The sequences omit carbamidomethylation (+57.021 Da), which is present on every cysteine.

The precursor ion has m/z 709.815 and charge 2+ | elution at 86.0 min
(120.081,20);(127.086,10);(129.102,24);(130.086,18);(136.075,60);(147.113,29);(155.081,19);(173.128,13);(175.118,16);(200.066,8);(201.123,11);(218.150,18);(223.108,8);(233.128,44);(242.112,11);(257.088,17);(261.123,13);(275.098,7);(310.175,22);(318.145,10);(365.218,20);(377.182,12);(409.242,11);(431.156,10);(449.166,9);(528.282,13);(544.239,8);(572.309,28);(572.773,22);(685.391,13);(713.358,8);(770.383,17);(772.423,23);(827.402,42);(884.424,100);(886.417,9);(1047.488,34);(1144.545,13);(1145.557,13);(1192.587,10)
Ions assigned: 147.113 = y1 | 218.150 = y2 | 365.218 = y3 | 528.282 = y4 | 713.358 = y6 | 770.383 = y7 | 827.402 = y8 | 884.424 = y9 | 1047.488 = y10 | 1144.545 = y11 | 572.773 = y11(2+) | 275.098 = b3 | 129.102 = y1-H2O | 130.086 = y1-NH3 | 201.123 = y2-NH3 | 377.182 = y7-NH3(2+) | 200.066 = b2-H2O | 257.088 = b3-H2O | 127.086 = internal GP-CO | 155.081 = internal GP | 233.128 = internal PY-CO | 242.112 = internal SGP | 261.123 = internal PY | 318.145 = internal GPY | 120.081 = immonium F | 136.075 = immonium Y | 1145.557 = y11 13C
Best match: [Carbamyl]-SSGPYGGGGQYFAK (0.99)
Modifications: carbamylation on the N-terminus; Chemical formula: C63H87N17O21; Share of listed intensity explained: 78%; Cleavages seen: 10 of 13; Observed mass: 1417.615 Da; Order taken from the database: S1-G3, G9-Q10

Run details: The sample analysed here came from Homo sapiens. Sample conditions: run type: fraction series; strain: HEK293; material: cells; dose: 250 µg peptide; fraction: 04. Digestion enzyme: trypsin. The fragmentation method was HCD.